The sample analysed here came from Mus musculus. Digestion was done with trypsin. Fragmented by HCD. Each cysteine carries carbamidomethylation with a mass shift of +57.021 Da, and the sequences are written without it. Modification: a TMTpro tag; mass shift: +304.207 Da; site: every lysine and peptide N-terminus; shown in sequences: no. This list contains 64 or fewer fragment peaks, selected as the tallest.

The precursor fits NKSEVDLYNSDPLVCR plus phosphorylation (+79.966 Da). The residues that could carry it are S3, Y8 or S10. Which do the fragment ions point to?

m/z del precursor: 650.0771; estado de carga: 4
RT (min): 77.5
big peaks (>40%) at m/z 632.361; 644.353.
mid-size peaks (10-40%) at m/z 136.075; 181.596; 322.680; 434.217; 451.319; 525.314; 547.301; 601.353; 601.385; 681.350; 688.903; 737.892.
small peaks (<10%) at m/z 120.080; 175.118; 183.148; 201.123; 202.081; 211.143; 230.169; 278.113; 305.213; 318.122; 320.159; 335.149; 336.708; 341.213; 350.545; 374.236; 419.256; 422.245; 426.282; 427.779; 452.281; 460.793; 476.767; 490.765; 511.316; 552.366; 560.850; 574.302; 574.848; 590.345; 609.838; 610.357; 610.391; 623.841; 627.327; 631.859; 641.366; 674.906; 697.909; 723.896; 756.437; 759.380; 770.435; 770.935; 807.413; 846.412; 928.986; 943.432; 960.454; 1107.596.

The modification resides on S3; written in full, NKS[Phospho]EVDLYNSDPLVCR. A fit to b4^2 at 574.302, b6^2 at 681.350 and b7^2 at 737.892 is obtained with S3 and not with Y8. S3 accounts for b6^2 at 681.350, b7^2 at 737.892 and y8 at 960.454, which S10 cannot do.

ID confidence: 0.99
Fragment assignments: 644.353 [y5], 632.361 [b6-H3PO4^2], 681.350 [b6^2], 136.075 [immonium Y], 525.314 [b4-H3PO4^2], 688.903 [b7-H3PO4^2], 434.217 [y3], 547.301 [y4], 737.892 [b7^2], 322.680 [y5^2], 960.454 [y8], 335.149 [y2], 574.848 [b5-H3PO4^2], 846.412 [y7], 460.793 [b3-H3PO4^2], 318.122 [y2-NH3], 175.118 [y1], 211.143 [int(PL)], 183.148 [int(PL-CO)], 759.380 [y6], 426.282 [b2^2], 627.327 [y5-NH3], 278.113 [int(YN)], 305.213 [whole tag], 419.256 [b1], 202.081 [int(NS)], 574.302 [b4^2], 770.935 [b8-H3PO4^2 iso1], 943.432 [y8-NH3], 770.435 [b8-H3PO4^2], 623.841 [b5^2]